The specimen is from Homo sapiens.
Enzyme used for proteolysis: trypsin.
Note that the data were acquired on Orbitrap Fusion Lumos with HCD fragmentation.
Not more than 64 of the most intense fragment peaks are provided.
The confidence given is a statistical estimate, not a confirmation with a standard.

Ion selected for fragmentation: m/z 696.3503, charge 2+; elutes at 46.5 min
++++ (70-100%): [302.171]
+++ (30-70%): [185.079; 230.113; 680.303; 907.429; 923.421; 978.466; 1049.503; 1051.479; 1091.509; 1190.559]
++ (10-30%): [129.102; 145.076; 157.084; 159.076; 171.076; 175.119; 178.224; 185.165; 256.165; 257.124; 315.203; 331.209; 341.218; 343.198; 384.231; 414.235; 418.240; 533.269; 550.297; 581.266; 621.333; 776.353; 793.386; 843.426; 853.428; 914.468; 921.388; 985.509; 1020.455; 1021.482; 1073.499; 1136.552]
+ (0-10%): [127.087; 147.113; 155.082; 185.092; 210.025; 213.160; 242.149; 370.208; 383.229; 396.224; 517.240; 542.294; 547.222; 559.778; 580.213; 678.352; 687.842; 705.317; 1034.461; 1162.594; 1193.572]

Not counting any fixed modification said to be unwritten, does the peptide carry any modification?
Yes, the peptide bears oxidation on M9 and deamidation on N10.

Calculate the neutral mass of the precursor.
Evaluating 2 × (m/z − 1.00728) gives 1390.686 Da.

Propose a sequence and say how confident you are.
SAALAANLM[Oxidation]N[Deamidated]SGVR (0.99)

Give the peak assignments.
175.119 is y1 +R, 331.209 is y3 +GV, 418.240 is y4 +S, 533.269 is y5 +N[Deamidated], 680.303 is y6 +M[Oxidation], 793.386 is y7 +L, 907.429 is y8 +N, 978.466 is y9 +A, 1049.503 is y10 +A, 1162.594 is y11 +L, 159.076 is b2 +SA, 230.113 is b3 +A, 343.198 is b4 +L, 414.235 is b5 +A, 843.426 is y8-CH4SO, 914.468 is y9-CH4SO, 985.509 is y10-CH4SO, 396.224 is b5-H2O, 315.203 is a4, 687.842 is prec-NH3²⁺, 256.165 is int(AAL), 257.124 is int(AAN), 370.208 is int(LAAN)

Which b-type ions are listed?
b2, b3, b4 and b5.

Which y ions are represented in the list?
y1, y3, y4, y5, y6, y7, y8, y9, y10 and y11.